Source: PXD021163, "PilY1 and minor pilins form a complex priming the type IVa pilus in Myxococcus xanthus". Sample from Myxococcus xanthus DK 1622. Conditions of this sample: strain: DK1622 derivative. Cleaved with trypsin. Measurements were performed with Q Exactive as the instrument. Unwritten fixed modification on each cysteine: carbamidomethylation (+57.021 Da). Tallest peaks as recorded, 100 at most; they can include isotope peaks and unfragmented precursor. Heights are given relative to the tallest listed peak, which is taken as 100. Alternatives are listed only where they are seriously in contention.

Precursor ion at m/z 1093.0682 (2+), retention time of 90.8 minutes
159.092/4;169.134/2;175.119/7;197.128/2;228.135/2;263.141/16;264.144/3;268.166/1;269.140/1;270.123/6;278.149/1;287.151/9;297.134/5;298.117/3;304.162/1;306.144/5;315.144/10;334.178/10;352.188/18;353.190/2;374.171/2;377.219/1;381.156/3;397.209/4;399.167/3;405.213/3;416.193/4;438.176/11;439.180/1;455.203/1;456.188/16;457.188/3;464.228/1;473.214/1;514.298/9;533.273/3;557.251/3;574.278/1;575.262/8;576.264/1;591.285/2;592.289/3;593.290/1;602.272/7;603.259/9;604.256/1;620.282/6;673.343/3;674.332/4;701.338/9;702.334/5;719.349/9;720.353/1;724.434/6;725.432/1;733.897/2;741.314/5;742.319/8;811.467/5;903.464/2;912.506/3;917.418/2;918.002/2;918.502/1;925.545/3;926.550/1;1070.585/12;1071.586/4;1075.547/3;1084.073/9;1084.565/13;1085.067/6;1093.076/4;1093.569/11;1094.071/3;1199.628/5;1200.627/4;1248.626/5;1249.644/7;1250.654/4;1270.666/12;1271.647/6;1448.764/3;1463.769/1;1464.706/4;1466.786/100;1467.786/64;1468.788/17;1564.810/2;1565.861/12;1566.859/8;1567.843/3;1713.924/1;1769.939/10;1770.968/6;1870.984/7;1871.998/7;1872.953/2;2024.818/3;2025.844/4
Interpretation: QWTGFVPVAEGTTSPLPLER, probability 99%
Mods: none; Precursor mass error: +0.2 ppm; Matched intensity: 68%; Backbone bonds with an ion: 13 of 19; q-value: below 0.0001; Species: Myxococcus xanthus; Observed mass: 2184.122 Da; Order not shown by the fragments: Q1-W2, P7-V8, G11-T13, P15-L16, P17-L18
Marked peaks: y14 at 1466.786 | y14 iso1 at 1467.786 | y14 iso2 at 1468.788 | b4-17 at 456.188 | parent-18^2 iso1 at 1084.565 | y12 at 1270.666 | y15 at 1565.861 | y10 at 1070.585 | b2 at 315.144 | y17 at 1769.939 | b5-17 at 603.259 | a2 at 287.151 | b6-18 at 701.338 | y4 at 514.298 | parent-18^2 at 1084.073 | b6 at 719.349 | y15 iso1 at 1566.859 | y18 iso1 at 1871.998 | y1 at 175.119 | b5-18 at 602.272 | y18 at 1870.984 | parent-18^2 iso2 at 1085.067 | b5 at 620.282 | y6 at 724.434 | internal TGF at 306.144 | y11 at 1199.628 | b2-18 at 297.134 | y7 at 811.467 | y10 iso1 at 1071.586 | internal PVAE at 397.209 | b3 at 416.193 | y11 iso1 at 1200.627 | imm. W at 159.092 | y14-18 at 1448.764 | a5 at 592.289 | b3-17 at 399.167 | b2-17 at 298.117 | b4-17 iso1 at 457.188 | internal TGFV at 405.213 | internal VP at 197.128 | internal VP-28 at 169.134 | y14^2 at 733.897 | internal PVA at 268.166 | b4 at 473.214 | b6 iso1 at 720.353 | y2 at 304.162 | b4-18 at 455.203 | a5 iso1 at 593.290 | y6 iso1 at 725.432